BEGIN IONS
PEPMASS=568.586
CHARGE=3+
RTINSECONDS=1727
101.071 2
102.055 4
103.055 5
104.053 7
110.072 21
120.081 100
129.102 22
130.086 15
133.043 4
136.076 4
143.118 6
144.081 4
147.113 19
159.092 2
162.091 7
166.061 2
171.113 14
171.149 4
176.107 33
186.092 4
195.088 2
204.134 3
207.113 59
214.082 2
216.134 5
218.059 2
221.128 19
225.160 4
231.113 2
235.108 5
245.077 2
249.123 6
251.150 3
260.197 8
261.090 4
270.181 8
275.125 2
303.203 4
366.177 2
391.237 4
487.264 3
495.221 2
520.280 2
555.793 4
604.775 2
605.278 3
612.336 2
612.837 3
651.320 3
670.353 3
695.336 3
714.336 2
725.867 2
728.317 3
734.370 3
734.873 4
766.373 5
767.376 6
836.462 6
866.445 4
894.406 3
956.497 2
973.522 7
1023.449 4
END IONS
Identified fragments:
| m/z | ion |
|---|---|
| 147.113 | y1 |
| 260.197 | y2 |
| 391.237 | y3 |
| 520.280 | y4 |
| 651.320 | y5 |
| 894.406 | y7 |
| 1023.449 | y8 |
| 728.317 | y12^2 |
| 249.123 | b2 |
| 129.102 | y1-H2O |
| 130.086 | y1-NH3 |
| 231.113 | b2-H2O |
| 221.128 | a2 |
| 102.055 | E immonium |
| 104.053 | M immonium |
| 120.081 | F immonium |
| 133.043 | C(cam) immonium |
Peptide candidates: {"FTGC[+57.0215]SKENEMEMIK": "99%"}
Calculated monoisotopic mass: 1702.7365 Da; Share of listed intensity explained: 44%; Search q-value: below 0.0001; Order taken from the database: F1-T2, G3-K6, N8-E9

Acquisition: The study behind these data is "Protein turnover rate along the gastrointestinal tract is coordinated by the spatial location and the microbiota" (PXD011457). Organism of origin: Mus musculus. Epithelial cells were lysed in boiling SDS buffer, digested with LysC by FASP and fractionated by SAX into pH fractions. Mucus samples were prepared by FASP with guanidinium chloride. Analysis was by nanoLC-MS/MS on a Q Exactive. Sample details: fraction: SAX fraction pH 3. Tandem mass spectra were obtained by HCD.